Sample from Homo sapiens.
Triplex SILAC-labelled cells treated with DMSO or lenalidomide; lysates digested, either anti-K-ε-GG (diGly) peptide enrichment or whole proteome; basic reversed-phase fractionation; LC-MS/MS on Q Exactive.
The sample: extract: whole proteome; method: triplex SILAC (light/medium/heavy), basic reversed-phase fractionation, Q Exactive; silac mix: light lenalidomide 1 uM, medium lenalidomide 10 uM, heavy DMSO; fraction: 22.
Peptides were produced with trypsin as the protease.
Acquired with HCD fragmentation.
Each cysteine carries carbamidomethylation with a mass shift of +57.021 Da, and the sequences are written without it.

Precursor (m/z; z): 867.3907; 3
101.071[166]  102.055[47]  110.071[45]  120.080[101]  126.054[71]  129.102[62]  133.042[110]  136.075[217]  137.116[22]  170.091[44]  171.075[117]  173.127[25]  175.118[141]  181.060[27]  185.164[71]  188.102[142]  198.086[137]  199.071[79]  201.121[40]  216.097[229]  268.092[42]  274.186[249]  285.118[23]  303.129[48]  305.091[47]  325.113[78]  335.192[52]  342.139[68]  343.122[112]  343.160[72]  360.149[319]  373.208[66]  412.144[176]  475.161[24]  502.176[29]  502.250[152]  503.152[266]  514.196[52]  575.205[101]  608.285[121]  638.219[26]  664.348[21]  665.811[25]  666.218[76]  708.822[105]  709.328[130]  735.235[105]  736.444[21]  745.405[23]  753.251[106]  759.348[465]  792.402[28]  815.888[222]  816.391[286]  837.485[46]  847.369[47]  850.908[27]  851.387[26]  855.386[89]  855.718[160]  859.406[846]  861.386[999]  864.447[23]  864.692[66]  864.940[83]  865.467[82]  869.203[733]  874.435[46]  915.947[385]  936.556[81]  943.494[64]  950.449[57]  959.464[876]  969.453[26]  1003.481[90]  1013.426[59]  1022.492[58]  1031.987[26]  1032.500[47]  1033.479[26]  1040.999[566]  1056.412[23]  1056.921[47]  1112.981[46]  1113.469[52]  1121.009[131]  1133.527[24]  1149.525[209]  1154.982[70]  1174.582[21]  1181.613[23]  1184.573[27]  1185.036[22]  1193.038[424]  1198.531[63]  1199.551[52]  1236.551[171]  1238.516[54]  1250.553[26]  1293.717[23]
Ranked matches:
1. QSSGCYSLSITSNPDEEWREVR: secure, 99%
Chemical formula: C108H166N32O41S | Backbone bonds with an ion: 16 of 21 | Species: Homo sapiens | Neutral mass: 2599.150 Da | Order not fixed by the main ion series: S12-N13, P14-D15, W18-E20
Fragment assignments: 861.386 -> p-H2O^3, 959.464 -> y(16)^2, 859.406 -> y(14)^2, 1040.999 -> y(17)^2, 759.348 -> y(12)^2, 1193.038 -> y(20)^2, 915.947 -> y(15)^2, 360.149 -> b(4), 816.391 -> y(13)^2 iso1, 503.152 -> b(5)-NH3, 274.186 -> y(2), 216.097 -> b(2), 815.888 -> y(13)^2, 136.075 -> imm Y, 1149.525 -> y(19)^2, 1236.551 -> y(21)^2, 101.071 -> a(1), 502.250 -> y(7)^2, 188.102 -> a(2), 175.118 -> y(1), 198.086 -> b(2)-H2O, 1121.009 -> y(18)^2, 709.328 -> y(11)^2 iso1, 608.285 -> y(9)^2, 343.122 -> b(4)-NH3, 133.042 -> imm C(cam), 753.251 -> b(7)-NH3, 708.822 -> y(11)^2, 1003.481 -> y(7), 199.071 -> b(2)-NH3, 666.218 -> b(6)-NH3, 1154.982 -> b(20)-H2O^2, 342.139 -> b(4)-H2O, 373.208 -> y(5)^2, 303.129 -> b(3), 102.055 -> imm E, 305.091 -> internal SGC, 201.121 -> internal SL, 1031.987 -> y(17)-H2O^2, 173.127 -> internal SL-CO, 285.118 -> b(3)-H2O, 745.405 -> y(5)